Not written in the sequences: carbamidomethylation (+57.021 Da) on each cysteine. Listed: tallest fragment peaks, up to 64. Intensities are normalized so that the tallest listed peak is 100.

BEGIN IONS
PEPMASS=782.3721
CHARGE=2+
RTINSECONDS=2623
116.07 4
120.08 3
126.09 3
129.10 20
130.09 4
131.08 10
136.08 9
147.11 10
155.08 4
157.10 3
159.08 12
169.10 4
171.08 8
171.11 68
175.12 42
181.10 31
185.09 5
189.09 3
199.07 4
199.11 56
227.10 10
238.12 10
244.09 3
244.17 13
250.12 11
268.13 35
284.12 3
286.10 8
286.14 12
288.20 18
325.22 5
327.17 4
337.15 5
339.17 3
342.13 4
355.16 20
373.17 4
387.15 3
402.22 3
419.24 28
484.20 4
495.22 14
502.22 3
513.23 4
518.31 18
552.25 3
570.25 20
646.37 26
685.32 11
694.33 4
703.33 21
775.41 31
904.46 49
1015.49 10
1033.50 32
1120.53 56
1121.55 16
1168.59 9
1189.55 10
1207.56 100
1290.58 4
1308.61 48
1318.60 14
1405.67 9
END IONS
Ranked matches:
#1 ASPTSSEEEQVMLR (0.99)
Molecular formula: C63H106N18O26S | Theoretical neutral mass: 1562.7246 Da | Bond coverage: 12 of 13 | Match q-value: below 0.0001 | Protein's organism: Felis catus | Observed mass: 1562.730 Da
Explained peaks: 131.08 a(2) | 157.10 internal SP-CO | 159.08 b(2) | 171.08 internal TS-H2O | 171.11 internal PT-CO | 175.12 y(1) | 181.10 internal PT-H2O | 185.09 internal SP | 189.09 internal TS | 199.11 internal PT | 238.12 b(3)-H2O | 268.13 internal SPT-H2O | 286.14 internal SPT | 288.20 y(2) | 339.17 b(4)-H2O | 373.17 internal SPTS | 387.15 internal EEQ | 402.22 y(3)-NH3 | 419.24 y(3) | 502.22 internal PTSSE | 513.23 b(6)-H2O | 518.31 y(4) | 646.37 y(5) | 694.33 y(12)-H2O²⁺ | 703.33 y(12)²⁺ | 775.41 y(6) | 904.46 y(7) | 1015.49 y(8)-H2O | 1033.50 y(8) | 1120.53 y(9) | 1189.55 y(10)-H2O | 1207.56 y(10) | 1308.61 y(11) | 1405.67 y(12)

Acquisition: The sample comes from Felis catus. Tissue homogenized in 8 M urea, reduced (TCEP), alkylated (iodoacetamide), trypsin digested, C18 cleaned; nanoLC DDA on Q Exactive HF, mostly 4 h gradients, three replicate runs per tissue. Conditions of this sample: material: brain tissue; health: healthy. Digestion of the proteins employed trypsin. Instrument used: Q Exactive HF. Fragmentation used: HCD.